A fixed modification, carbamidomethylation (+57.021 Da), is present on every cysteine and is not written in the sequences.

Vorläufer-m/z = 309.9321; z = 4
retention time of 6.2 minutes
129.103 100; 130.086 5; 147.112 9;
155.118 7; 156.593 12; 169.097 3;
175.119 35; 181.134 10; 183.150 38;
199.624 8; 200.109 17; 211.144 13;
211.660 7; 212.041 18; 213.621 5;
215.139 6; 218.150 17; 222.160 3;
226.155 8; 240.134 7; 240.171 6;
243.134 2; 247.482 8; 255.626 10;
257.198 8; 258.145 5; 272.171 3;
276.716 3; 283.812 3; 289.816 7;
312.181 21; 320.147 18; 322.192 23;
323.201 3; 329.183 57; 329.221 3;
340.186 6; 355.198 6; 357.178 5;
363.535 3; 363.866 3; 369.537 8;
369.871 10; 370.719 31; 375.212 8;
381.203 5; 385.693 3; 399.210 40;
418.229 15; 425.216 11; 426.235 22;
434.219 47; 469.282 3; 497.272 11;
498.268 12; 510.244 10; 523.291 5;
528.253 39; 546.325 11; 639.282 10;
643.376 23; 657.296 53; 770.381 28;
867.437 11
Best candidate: LKKPLEESHR - firm
Formula: C54H93N17O16
Intensity explained: 51%
Cleavages seen: 9 of 9
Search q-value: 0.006
Observed mass: 1235.699 Da
Labelled peaks: 156.593 y2 2+ | 175.119 y1 | 183.150 internal PL-CO | 200.109 y3 2+ | 211.144 internal PL | 215.139 internal LE-CO | 226.155 internal KP | 243.134 internal LE | 255.626 y4-H2O 2+ | 257.198 internal KK | 289.816 y7 3+ | 312.181 y2 | 320.147 y5-H2O 2+ | 340.186 internal PLE | 375.212 y9 3+ | 381.203 y3-H2O | 385.693 y6 2+ | 399.210 y3 | 425.216 y7-H2O 2+ | 434.219 y7 2+ | 498.268 y8 2+ | 510.244 y4-H2O | 523.291 b9-NH3 2+ | 528.253 y4 | 639.282 y5-H2O | 657.296 y5 | 770.381 y6 | 867.437 y7

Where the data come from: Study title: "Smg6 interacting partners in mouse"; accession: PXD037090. The material is from Mus musculus. The study asks how the NMD endonuclease SMG6 acts in male germ cells and whether it links to the chromatoid body and the piRNA pathway. Testis lysates from adult mice were immunoprecipitated with anti-SMG6, anti-SMG7 or rabbit IgG control, and the bound proteins were identified by mass spectrometry. Sample details: material: testis lysate; treatment: immunoprecipitation with anti-SMG7. Cleavage enzyme: trypsin. Mass spectrometer LTQ Orbitrap Elite, fragmentation HCD.